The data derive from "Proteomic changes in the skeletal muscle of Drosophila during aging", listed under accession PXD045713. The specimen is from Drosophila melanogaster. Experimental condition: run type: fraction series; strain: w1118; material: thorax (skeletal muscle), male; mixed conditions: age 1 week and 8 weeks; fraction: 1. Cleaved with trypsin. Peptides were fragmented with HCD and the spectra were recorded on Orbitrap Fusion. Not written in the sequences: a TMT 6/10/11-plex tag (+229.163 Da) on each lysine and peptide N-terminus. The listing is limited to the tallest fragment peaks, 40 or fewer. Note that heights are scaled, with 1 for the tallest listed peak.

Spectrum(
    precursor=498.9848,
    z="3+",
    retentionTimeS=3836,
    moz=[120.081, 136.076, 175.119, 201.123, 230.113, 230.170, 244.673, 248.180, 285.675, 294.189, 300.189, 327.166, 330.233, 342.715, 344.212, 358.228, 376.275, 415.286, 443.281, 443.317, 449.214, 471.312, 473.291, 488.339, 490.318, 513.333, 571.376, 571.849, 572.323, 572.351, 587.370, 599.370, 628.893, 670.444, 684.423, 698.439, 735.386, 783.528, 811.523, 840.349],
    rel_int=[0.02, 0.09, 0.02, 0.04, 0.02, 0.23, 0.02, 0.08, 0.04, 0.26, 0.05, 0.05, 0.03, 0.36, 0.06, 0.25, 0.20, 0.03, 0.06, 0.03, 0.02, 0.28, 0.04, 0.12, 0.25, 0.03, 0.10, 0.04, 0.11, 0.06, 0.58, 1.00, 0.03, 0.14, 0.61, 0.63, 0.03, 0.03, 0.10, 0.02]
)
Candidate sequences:
* QLQVIPPNK: 99%
Modifications: only the fixed ones | Calculated mass: 1493.9335 Da | Precursor error: -0.7 ppm | Share of listed intensity explained: 84% | Backbone bonds with an ion: 8 of 8 | From protein: Transferrin 2 (Tsf2, Q9VTZ5) | Residues the ladder does not order: none
Labelled peaks: 376.275 -> y1; 490.318 -> y2; 587.370 -> y3; 294.189 -> y3²⁺; 684.423 -> y4; 342.715 -> y4²⁺; 358.228 -> b1; 471.312 -> b2; 599.370 -> b3; 698.439 -> b4; 811.523 -> b5; 473.291 -> y2-NH3; 285.675 -> y3-NH3²⁺; 330.233 -> a1; 443.317 -> a2; 571.376 -> a3; 670.444 -> a4; 783.528 -> a5; 230.170 -> tag ion